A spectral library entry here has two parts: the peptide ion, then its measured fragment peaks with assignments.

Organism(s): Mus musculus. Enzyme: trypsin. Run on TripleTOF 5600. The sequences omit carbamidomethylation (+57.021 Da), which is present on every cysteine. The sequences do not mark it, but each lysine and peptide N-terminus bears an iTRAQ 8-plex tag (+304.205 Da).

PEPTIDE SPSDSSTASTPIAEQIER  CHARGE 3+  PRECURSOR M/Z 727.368
125.072 31
141.094 32
143.097 39
145.109 31
160.088 187
162.094 32
171.076 71
175.118 141 y1
183.149 153 int. PI-28
201.183 46
211.144 72 int. PI
242.117 57
258.113 39
282.111 39
282.181 66 int. PIA
300.123 89
304.161 46 y2
305.210 36 cleaved tag
329.146 56 int. AEQ
369.140 46
374.230 205
387.150 70 int. PSDS
389.699 43
392.243 508 b1
411.223 49 int. PIAE
428.251 30
490.264 32
528.275 32 y4-17
539.283 73 int. PIAEQ
545.302 113 y4
576.323 69 b3
625.386 33
674.349 84 y5
691.347 343 b4
692.359 39
745.344 31
745.378 354 y6
745.406 125
760.378 74 b5-18
778.382 140 b5
847.399 129 b6-18
847.424 69
858.443 31
858.473 128 y7
865.419 60 b6
930.443 94
938.507 35 y8-17
948.447 80 b7-18
948.482 60
955.517 999 y8
966.460 45 b7
1012.547 32
1020.495 37
1037.495 47 b8
1056.564 37 y9
1106.499 45
1106.529 60 b9-18
1107.580 117
1143.586 71
1143.610 95 y10
1149.499 39
1178.608 35
1214.616 39 y11
1452.717 99
Conf.: 99%

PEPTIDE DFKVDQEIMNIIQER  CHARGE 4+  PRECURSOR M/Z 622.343
110.072 313
141.096 393
143.100 271
145.105 458
147.110 271
158.091 327 y1-17
159.099 312
160.085 229
162.098 262
171.059 294
175.119 206 y1
187.137 262
200.139 238
201.182 688
203.184 393
219.193 304
221.195 229
245.139 197
246.084 197
287.139 196 y2-17
305.209 295 cleaved tag
323.214 262
324.231 164
359.180 164
418.277 262
418.301 172
420.232 556 b1
432.218 164 y3
433.225 205
451.308 336
452.288 327
500.304 515 b3(2+)
533.830 164
545.287 396
545.309 690 y4
583.329 190
584.329 230
605.331 173
606.858 262
607.352 303 b5(2+)
658.393 360 y5
662.382 206 b6-18(2+)
669.394 196
679.364 164
685.404 172
772.420 393 y6
772.456 589
773.445 182
778.445 164
790.960 164
810.351 304
886.437 247 y7-17
903.438 361
903.466 196 y7
903.502 328
906.497 230
909.497 262
919.570 164
1016.568 304 y8
1052.553 172
1098.653 522 b4
1341.740 370 b6
1453.786 172 b7-17
1470.791 999 b7
Conf.: 99%

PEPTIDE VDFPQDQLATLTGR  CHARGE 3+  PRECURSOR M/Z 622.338
133.059 25
141.094 33
143.102 44
145.102 72
147.109 39
158.092 75 y1-17
173.091 25 int. AT
175.120 106 y1
187.144 40 int. TL-28
197.129 25 int. TL-18
198.126 24
201.183 42
203.183 23
215.114 58 y2-17
215.139 38 int. TL
219.193 37
226.085 25
226.119 152 int. PQ
227.066 30
232.139 66 y2
244.094 85 int. QD
268.165 37 int. LAT-18
272.172 73
286.177 30 int. LAT
304.229 27
305.209 70
316.162 76 y3-17
324.119 54
333.187 81 y3
341.148 177
355.124 24
358.171 52
376.284 47 a1
403.282 26
404.278 202 b1
421.305 24
429.245 22 y4-17
446.272 85 y4
452.179 43
469.202 69 int. PQDQ
518.300 76
519.305 999 b2
533.321 36
547.320 246 y5
574.336 27
600.330 36 y11(2+)
600.349 47 y6-18
618.355 529 y6
638.373 189 a3
638.401 23
646.401 23
665.372 41
666.372 599 b3
731.438 240 y7
842.472 118 y8-17
859.498 110 y8
891.459 36
891.485 56 b5
974.527 165 y9
1006.519 91 b6
1085.561 36 y10-17
1102.589 34 y10
1134.554 48 b7
1134.596 26
Conf.: 99%

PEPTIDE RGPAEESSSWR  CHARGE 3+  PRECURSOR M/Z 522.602
102.054 64
112.086 64 immonium R-17
130.063 93
132.083 109
141.099 99
143.100 68
145.109 73
147.109 68
157.102 73
158.078 84
158.092 78 y1-17
159.093 499 immonium W
159.106 65
160.088 999
161.113 98
162.093 212
163.101 98
166.102 98
175.118 278 y1
187.088 73
201.186 214
219.193 113
274.121 89
284.152 64
299.142 70
299.160 65
323.220 117
327.145 64
344.169 83 y2-17
361.206 83
408.234 98 b5(2+)
444.290 166
448.228 69 y3
501.306 347 b2-17
516.283 65 b7(2+)
535.262 78 y4
550.782 98 b8-18(2+)
622.297 237 y5
658.431 68
669.393 138 b4-17
675.375 68
722.367 77
722.399 73
733.318 68 y6-18
740.406 88
751.322 78
751.348 128 y6
796.470 98
798.447 93 b5-17
880.395 112 y7
900.491 117
916.509 77
940.564 69
940.585 98
944.503 98 b6
951.419 108 y8
1043.417 89
1043.584 137
1048.475 68 y9
1082.559 89
1105.496 103 y10
1118.582 80 b8
1177.621 76
1421.696 152
Conf.: 99%